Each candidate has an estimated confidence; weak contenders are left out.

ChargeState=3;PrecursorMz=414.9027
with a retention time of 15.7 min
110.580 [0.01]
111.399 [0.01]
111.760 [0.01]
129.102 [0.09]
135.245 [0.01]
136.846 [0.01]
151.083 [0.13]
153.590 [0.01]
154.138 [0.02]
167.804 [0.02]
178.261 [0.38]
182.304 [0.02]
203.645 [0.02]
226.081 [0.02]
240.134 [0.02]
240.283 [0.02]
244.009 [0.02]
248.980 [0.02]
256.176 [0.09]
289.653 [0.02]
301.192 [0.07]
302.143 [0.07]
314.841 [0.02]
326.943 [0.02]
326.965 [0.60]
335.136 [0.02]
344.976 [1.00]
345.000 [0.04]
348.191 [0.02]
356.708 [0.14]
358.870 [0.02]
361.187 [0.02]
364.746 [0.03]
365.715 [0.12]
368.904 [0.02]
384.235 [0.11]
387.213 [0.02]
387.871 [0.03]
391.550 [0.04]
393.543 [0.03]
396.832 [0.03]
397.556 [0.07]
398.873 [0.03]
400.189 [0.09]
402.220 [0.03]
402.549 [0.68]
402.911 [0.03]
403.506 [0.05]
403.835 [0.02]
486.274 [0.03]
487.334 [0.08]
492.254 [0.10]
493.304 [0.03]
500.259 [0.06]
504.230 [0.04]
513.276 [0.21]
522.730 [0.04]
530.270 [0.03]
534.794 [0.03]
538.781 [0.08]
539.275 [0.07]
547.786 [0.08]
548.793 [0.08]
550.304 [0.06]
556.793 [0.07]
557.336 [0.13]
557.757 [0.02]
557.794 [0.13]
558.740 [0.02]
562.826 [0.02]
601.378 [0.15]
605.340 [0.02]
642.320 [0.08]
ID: RVQEENARLK
Assignment confidence: 0.99
Modifications: none; Molecular formula: C51H91N19O17; Error: +1.8 ppm; Matched intensity: 22%; Source protein: Transport and Golgi organization protein 1 homolog (MIA3, Q5JRA6); Neutral mass: 1241.686 Da; Order not shown by the fragments: R1-V2, A7-R8
Matched peaks:
ion	m/z
b(4)	513.276
y(5)	601.378
y(6)-H2O^2+	356.708
y(6)^2+	365.715
b(3)	384.235
b(8)^2+	492.254
y(1)-H2O	129.102
b(2)	256.176
b(9)^2+	548.793
b(5)	642.320
y(4)	487.334
y(5)^2+	301.192
y(9)-H2O^2+	534.794

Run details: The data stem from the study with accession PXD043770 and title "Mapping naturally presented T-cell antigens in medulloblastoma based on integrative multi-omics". organism=Homo sapiens. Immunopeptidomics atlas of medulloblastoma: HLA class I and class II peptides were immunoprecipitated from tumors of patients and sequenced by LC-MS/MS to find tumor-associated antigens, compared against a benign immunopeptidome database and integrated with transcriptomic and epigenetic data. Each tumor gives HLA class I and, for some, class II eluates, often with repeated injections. Sample preparation did not include digestion with a protease. Mass spectrometer Orbitrap Fusion Lumos, fragmentation CID.